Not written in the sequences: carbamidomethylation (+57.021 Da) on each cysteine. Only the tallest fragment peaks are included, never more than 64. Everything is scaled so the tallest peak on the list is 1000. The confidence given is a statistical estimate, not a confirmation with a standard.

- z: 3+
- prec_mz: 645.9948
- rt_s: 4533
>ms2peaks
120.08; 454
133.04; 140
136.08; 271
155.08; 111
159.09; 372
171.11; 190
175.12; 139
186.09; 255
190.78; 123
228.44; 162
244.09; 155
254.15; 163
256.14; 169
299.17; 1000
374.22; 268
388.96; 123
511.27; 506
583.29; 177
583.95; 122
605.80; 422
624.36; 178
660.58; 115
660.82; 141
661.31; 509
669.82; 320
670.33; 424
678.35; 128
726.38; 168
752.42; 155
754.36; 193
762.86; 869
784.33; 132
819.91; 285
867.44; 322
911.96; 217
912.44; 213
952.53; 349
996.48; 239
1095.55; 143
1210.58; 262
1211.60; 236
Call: LGQLWQDVEDQLHAQR - 99%
Molecular formula: C84H130N26O27
Theoretical neutral mass: 1934.9599 Da
Precursor mass error: +1.4 ppm
Matched intensity: 70%
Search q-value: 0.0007
Protein's organism: Rattus norvegicus
Observed mass: 1934.963 Da
Identified fragments: {"y1+ +R": 175.12, "y3+ +AQ": 374.22, "y4+ +H": 511.27, "y4++": 256.14, "y5+ +L": 624.36, "y6+ +Q": 752.42, "y7+ +D": 867.44, "y8+ +E": 996.48, "y9+ +V": 1095.55, "y10+ +D": 1210.58, "y10++": 605.80, "y11++ +Q": 669.82, "y12++ +W": 762.86, "y15++ +GQL": 911.96, "b2+ +LG": 171.11, "b3+ +Q": 299.17, "b6+ +LWQ": 726.38, "y11-H2O++": 660.82, "y11-NH3++": 661.31, "y12-NH3++": 754.36, "int(GQ)": 186.09, "int(QD)": 244.09, "imm(W)": 159.09, "y11++ 13C": 670.33}

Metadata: Sample origin: Rattus norvegicus. The digest was prepared with trypsin. Instrument: Orbitrap Fusion (fragmentation by HCD).